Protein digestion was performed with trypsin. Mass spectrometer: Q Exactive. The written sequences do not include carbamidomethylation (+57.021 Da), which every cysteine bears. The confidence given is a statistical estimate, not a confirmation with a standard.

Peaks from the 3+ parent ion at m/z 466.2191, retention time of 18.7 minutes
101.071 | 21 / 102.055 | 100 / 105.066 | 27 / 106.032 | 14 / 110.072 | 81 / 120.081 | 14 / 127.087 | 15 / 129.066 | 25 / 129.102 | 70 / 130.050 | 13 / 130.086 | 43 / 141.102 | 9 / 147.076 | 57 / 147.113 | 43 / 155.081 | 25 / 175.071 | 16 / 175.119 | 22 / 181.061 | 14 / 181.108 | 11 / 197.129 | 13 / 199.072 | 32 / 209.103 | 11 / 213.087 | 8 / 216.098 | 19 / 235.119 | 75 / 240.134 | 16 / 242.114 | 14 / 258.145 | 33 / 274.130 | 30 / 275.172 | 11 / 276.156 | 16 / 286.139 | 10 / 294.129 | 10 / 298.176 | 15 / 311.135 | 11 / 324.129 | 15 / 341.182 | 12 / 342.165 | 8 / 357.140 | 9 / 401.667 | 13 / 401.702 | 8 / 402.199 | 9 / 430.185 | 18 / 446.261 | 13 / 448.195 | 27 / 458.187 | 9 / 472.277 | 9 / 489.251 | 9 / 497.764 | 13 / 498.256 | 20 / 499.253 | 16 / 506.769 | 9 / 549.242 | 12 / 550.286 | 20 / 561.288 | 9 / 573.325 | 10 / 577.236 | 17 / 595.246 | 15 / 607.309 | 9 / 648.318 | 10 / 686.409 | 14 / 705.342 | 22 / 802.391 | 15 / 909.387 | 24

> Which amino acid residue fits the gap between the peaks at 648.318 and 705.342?
Subtraction gives 57.024, which matches the residue mass of glycine (G) (57.021).

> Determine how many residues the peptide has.
14 residues long.

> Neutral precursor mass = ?
The calculation (m/z − 1.00728) × 3 returns 1395.635 Da.

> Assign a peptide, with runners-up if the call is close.
#1 HPGSSEPGSDGLQ(+0.98)K | 95%

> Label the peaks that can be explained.
immonium E	102.055
immonium H	110.072
b2+	235.119
y1-H2O+	129.102
y1-NH3+	130.086
y1+	147.113
y2-H2O+	258.145
b3-H2O+	274.130
b5-H2O+	448.195
y7+	705.342
b6-H2O+	577.236
y2+	276.156
y8+	802.391
b6+	595.246
internal PGS	242.114
y4+	446.261
y6+	648.318
internal DGL	286.139
y5+	561.288
internal PGSSE	458.187
internal PGSD	357.140
y8++	401.702

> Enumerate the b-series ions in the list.
b2 and b6.

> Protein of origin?
Fibrinogen A-alpha chain (O97641), residues 284 to 297; number of other genes with the same peptide: 2.

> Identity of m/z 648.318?
The annotation at m/z 648.318 is y6+, which stands for the last 6 residues (SDGLQK), charge 1+.

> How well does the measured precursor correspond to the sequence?
Error in ppm: +6.3 (calculated m/z 466.2162).